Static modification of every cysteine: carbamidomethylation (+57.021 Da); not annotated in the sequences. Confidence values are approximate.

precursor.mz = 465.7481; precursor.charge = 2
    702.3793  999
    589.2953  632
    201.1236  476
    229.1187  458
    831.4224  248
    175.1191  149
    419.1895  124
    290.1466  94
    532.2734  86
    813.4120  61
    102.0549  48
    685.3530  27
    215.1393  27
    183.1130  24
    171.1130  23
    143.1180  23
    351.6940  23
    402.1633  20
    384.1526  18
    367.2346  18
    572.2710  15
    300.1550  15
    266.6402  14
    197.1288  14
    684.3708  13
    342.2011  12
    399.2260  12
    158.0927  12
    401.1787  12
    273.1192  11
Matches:
1) VELGIEDR (99%)
Molecular formula: C39H67N11O15
Calculated mass: 929.4818 Da
Bonds covered: 7 of 7
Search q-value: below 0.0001
From protein: NAD-specific glutamate dehydrogenase (gdhB, A0A0D8FYP6)
Observed mass: 929.482 Da
Stretches of unproven order: none
Ion assignments:
immonium E: 102.05
internal LG-CO: 143.12
y1-NH3: 158.09
internal LG: 171.11
y1: 175.12
a2: 201.12
b2: 229.12
y4++: 266.64
y2-NH3: 273.12
y2: 290.15
internal ELG: 300.16
b3: 342.20
y6++: 351.69
b4: 399.23
y3-H2O: 401.18
y3-NH3: 402.16
y3: 419.19
y4: 532.27
y5-NH3: 572.27
y5: 589.30
y6-H2O: 684.37
y6-NH3: 685.35
y6: 702.38
y7-H2O: 813.41
y7: 831.42

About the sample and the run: The biological material was derived from Ferrimicrobium acidiphilum DSM 19497. Experimental condition: strain: DSM 19497; material: cells. For digestion, trypsin was used. Note that the data were acquired on Orbitrap Fusion with HCD fragmentation.